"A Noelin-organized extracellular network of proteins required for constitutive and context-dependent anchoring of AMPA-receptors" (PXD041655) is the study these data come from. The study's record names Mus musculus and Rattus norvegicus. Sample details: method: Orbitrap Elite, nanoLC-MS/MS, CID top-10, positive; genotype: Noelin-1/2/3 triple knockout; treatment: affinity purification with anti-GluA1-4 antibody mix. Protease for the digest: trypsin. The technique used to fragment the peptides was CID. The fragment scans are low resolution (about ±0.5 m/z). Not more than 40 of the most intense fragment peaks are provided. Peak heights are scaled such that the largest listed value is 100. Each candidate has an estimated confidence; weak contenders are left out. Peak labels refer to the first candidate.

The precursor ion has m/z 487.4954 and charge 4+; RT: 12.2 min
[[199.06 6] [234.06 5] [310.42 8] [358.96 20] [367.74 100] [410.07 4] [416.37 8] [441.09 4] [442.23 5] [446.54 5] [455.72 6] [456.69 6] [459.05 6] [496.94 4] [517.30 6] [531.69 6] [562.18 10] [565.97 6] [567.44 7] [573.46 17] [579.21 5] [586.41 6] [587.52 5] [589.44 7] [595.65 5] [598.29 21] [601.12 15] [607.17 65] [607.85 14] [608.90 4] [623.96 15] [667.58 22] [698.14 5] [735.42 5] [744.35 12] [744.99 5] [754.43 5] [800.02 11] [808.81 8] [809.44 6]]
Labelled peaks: 234.06 y2 +SK | 367.74 y6^2 | 623.96 y11^2 | 667.58 y12^2 +S | 808.81 y15^2 +EGP | 573.46 y16^3 +T | 517.30 b5 | 800.02 y15-H2O^2 | 442.23 b4-H2O | 754.43 b8-H2O | 598.29 b12-H2O^2 | 601.12 b17^3 or y17-H2O^3 | 607.17 b12^2 or y17^3 | 744.35 y14^2 or a8
Possible identities:
1) KTTEGPSATKPDDKEQSK	0.99
Chemical formula: C80H135N23O33 | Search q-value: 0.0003 | Protein match: Microtubule-associated protein 6 (Map6, Q7TSJ2) | Residues: 540-557 | Protein's organism: Mus musculus | Precursor neutral mass: 1945.952 Da | Order taken from the database: K1-T2, E4-G5, A8-D12, D13-Q16, S17-K18